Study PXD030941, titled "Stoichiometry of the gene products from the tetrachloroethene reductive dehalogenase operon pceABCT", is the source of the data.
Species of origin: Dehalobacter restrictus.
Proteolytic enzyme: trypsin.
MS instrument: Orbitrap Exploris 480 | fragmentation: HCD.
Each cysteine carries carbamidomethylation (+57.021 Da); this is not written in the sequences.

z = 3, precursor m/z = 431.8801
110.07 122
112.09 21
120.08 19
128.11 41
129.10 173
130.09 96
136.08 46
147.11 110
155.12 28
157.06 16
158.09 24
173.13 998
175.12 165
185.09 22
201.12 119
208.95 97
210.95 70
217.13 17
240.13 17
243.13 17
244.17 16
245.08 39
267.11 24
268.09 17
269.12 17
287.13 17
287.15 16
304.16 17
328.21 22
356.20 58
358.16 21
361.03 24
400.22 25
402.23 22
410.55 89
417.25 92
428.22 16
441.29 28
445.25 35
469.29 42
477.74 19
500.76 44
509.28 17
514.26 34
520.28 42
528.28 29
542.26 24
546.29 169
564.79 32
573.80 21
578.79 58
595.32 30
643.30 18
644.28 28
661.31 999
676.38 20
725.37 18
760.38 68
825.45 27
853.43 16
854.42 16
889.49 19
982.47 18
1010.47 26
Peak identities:
  147.11 y1
  520.28 y4
  676.38 y5
  889.49 y7
  445.25 y7 2+
  509.28 y8 2+
  573.80 y9 2+
  129.10 y1-H2O
  130.09 y1-NH3
  500.76 y8-NH3 2+
  564.79 y9-H2O 2+
  410.55 parent-CH4SO 3+
  112.09 R-NH3 immonium
  120.08 F immonium
Top hit: M[Oxidation]EQNVRPFEK
Match confidence: fairly confident, 90%
Could also be: none found
Modifications: oxidation on M1; Formula: C55H88N16O18S; Calculated mass: 1292.6183 Da; Precursor mass error: +0.1 ppm; Cleavages seen: 6 of 9; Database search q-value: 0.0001; Protein match: Uncharacterized protein (GQ588_11020, A0A857DLX4); Residues: 1-10; Organism: Dehalobacter restrictus; Measured neutral mass: 1292.618 Da; Order not fixed by the main ion series: N4-V5, P7-E9